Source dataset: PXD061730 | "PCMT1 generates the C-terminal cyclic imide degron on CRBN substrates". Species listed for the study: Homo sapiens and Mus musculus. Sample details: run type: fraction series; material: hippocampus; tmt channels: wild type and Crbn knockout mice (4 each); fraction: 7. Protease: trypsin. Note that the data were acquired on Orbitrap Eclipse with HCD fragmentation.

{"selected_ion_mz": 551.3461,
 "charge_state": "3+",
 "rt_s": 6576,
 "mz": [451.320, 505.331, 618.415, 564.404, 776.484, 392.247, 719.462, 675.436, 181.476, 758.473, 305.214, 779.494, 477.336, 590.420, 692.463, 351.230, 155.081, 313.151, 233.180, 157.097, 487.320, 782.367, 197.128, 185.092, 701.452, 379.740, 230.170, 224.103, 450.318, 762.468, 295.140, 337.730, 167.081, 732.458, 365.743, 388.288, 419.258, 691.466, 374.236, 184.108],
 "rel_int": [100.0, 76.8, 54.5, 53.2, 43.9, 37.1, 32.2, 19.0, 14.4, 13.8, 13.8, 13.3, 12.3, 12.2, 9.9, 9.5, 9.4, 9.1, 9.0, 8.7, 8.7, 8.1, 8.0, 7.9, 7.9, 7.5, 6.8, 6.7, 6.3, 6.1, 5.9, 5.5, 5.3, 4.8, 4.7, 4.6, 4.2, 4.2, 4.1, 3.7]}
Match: (+304.21)-SLLTGPSQLK(+304.21) (secure)
Precursor error: -0.0 ppm | Intensity explained: 84% | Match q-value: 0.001 | Source protein: Phosphoglucomutase-like protein 5 (Pgm5, Q8BZF8) | Position in protein: 215-224 | Taxon: Mus musculus | Measured neutral mass: 1651.016 Da | Order not shown by the fragments: none
Ions assigned:
- 451.320: y1
- 505.331: b2
- 618.415: b3
- 564.404: y2
- 776.484: b5
- 392.247: b1
- 719.462: b4
- 675.436: y3-NH3
- 758.473: b5-H2O
- 305.214: tag ion
- 779.494: y4
- 477.336: a2
- 590.420: a3
- 692.463: y3
- 155.081: internal GP
- 313.151: internal PSQ
- 157.097: internal PS-CO
- 487.320: b2-H2O
- 185.092: internal PS
- 701.452: b4-H2O
- 762.468: y4-NH3
- 295.140: internal PSQ-H2O
- 167.081: internal PS-H2O
- 691.466: a4